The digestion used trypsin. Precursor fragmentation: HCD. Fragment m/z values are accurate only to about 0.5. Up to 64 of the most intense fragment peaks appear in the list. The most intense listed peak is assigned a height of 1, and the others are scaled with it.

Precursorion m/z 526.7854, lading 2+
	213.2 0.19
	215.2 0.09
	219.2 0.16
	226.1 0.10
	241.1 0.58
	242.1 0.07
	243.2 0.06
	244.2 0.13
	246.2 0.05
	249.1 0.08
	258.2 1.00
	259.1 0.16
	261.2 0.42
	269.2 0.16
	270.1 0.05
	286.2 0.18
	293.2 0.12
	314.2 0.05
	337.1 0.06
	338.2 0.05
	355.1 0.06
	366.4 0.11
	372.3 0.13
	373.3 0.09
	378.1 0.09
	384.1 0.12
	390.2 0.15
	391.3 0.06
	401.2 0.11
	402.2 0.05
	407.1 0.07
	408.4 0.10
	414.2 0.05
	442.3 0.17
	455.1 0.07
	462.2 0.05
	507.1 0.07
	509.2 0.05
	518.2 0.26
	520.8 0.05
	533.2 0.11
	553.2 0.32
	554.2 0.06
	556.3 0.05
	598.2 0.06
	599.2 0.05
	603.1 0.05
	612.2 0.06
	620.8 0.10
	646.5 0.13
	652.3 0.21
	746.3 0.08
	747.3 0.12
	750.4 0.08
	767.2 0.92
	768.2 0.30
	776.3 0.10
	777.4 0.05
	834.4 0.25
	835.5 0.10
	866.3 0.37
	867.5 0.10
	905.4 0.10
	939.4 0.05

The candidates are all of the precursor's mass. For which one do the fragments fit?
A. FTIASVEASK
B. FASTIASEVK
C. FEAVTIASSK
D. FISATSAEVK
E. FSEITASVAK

Chosen: B (FASTIASEVK). For the b and y ions, the match counts are 5 for A, 9 for B, 2 for C, 4 for D and 2 for E.

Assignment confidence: 99%
Fragment assignments: 219.2 -> b2, 246.2 -> y2, 258.2 -> y5-H2O++, 407.1 -> b4, 462.2 -> y4, 533.2 -> y5, 747.3 -> y7, 834.4 -> y8, 835.5 -> y8 M+1, 905.4 -> y9